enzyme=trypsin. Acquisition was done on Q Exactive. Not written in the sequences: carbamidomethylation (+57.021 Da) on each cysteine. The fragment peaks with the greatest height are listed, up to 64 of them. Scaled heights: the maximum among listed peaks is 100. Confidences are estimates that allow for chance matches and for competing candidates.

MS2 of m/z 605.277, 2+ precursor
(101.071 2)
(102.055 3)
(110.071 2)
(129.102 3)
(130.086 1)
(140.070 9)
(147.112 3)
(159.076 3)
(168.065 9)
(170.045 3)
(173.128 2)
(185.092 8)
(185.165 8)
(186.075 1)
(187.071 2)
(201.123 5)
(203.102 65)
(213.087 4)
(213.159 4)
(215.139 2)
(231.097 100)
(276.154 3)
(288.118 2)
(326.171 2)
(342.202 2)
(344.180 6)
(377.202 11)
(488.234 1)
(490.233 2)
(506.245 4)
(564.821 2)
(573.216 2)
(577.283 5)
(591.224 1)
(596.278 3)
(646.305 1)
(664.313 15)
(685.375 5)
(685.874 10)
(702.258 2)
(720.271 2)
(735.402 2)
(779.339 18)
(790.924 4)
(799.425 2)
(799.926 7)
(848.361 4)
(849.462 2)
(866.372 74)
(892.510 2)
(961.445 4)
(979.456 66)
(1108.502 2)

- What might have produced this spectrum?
  1) TEISDSAETEK (0.99)

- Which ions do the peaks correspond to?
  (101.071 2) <unassigned>
(102.055 3) <Imm-E>
(110.071 2) <unassigned>
(129.102 3) <y1-H2O>
(130.086 1) <y1-NH3>
(140.070 9) <unassigned>
(147.112 3) <y1>
(159.076 3) <internal SA>
(168.065 9) <unassigned>
(170.045 3) <unassigned>
(173.128 2) <internal IS-CO>
(185.092 8) <unassigned>
(185.165 8) <unassigned>
(186.075 1) <unassigned>
(187.071 2) <unassigned>
(201.123 5) <internal IS>
(203.102 65) <a2>
(213.087 4) <b2-H2O>
(213.159 4) <unassigned>
(215.139 2) <unassigned>
(231.097 100) <b2>
(276.154 3) <y2>
(288.118 2) <internal SAE>
(326.171 2) <b3-H2O>
(342.202 2) <unassigned>
(344.180 6) <b3>
(377.202 11) <y3>
(488.234 1) <y4-H2O>
(490.233 2) <y9^2>
(506.245 4) <y4>
(564.821 2) <unassigned>
(573.216 2) <unassigned>
(577.283 5) <y5>
(591.224 1) <unassigned>
(596.278 3) <unassigned>
(646.305 1) <y6-H2O>
(664.313 15) <y6>
(685.375 5) <unassigned>
(685.874 10) <unassigned>
(702.258 2) <unassigned>
(720.271 2) <unassigned>
(735.402 2) <unassigned>
(779.339 18) <y7>
(790.924 4) <unassigned>
(799.425 2) <unassigned>
(799.926 7) <unassigned>
(848.361 4) <y8-H2O>
(849.462 2) <unassigned>
(866.372 74) <y8>
(892.510 2) <unassigned>
(961.445 4) <y9-H2O>
(979.456 66) <y9>
(1108.502 2) <y10>

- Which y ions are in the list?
  y1, y2, y3, y4, y5, y6, y7, y8, y9 and y10.

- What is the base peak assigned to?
  m/z 231.097 is b2: the first 2 residues (TE), charge 1+.

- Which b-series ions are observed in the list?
  b2 and b3.

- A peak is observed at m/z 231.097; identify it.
  The annotation at m/z 231.097 is b2, which stands for the first 2 residues (TE), charge 1+.